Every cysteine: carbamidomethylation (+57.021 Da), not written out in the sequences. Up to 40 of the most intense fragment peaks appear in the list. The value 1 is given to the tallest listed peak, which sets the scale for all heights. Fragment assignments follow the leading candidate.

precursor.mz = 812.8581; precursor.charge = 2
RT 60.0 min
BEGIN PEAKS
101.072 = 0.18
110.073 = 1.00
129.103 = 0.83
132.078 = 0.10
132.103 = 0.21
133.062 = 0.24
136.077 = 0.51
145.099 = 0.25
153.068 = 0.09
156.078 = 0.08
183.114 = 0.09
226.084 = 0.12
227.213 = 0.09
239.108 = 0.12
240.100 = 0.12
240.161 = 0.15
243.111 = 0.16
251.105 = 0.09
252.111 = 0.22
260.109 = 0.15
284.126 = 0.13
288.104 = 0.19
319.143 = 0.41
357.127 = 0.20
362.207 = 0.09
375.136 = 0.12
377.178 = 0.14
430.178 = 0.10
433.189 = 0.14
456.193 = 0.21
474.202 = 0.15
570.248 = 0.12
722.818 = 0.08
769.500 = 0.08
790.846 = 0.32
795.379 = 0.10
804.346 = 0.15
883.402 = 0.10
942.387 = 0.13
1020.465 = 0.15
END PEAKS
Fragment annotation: y2+ 319.14; y3+ 433.19; y4+ 570.25; y7+ 883.40; y8+ 1020.47; b2+ 288.10; b3+ 375.14; b4+ 474.20; b8+ 942.39; b3-H2O+ 357.13; b4-H2O+ 456.19; a2+ 260.11; precursor-NH3++ 804.35; int HN 252.11; Imm-H 110.07; Imm-Y 136.08
Call: (+26)-TCSVMHEALHNHY
Confidence: 90%
Other candidates: none
Monoisotopic mass: 1623.6922 Da
Error: +5.8 ppm
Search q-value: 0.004
Observed mass: 1623.702 Da

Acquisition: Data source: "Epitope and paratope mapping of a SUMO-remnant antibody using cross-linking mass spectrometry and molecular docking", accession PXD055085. Organism: Oryctolagus sp. 'Rabbit_OD'. Experimental condition: material: purified SUMO-remnant antibody; treatment: cross-linked with NQTGG peptide (DSS). The enzyme used for digestion was chymotrypsin.